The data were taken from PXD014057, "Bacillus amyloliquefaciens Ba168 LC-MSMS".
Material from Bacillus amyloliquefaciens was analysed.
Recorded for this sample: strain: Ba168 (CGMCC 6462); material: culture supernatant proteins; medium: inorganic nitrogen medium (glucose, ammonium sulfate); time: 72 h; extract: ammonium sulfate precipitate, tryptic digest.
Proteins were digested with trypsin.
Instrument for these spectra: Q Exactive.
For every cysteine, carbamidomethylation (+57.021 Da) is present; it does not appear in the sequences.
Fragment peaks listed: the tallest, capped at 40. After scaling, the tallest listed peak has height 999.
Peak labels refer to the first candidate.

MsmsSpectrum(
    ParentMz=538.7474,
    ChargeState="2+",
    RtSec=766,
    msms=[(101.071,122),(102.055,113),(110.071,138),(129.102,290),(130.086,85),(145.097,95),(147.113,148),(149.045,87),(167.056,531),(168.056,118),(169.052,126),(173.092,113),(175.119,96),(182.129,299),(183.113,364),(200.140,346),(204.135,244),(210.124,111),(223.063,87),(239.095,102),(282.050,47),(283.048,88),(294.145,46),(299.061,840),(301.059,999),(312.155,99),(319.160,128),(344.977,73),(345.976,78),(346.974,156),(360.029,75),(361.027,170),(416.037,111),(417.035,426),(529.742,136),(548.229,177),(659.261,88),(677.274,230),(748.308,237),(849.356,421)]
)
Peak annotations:
  147.113 y1 +K
  204.135 y2 +G
  319.160 y3 +D
  548.229 y5 +ND
  677.274 y6 +E
  748.308 y7 +A
  849.356 y8 +T
  129.102 y1-18
  130.086 y1-17
  659.261 y6-18
  210.124 b2-18
  312.155 b3-17
  101.071 a1
  200.140 a2
  529.742 precursor-18^2
  102.055 immonium E
Top hit: QVTAENDDGK (confidence 99%)
Backbone bonds with an ion: 7 of 9
Neutral mass: 1075.480 Da
Specificity: one end was not made by the enzyme
Order not fixed by the main ion series: Q1-V2, N6-D7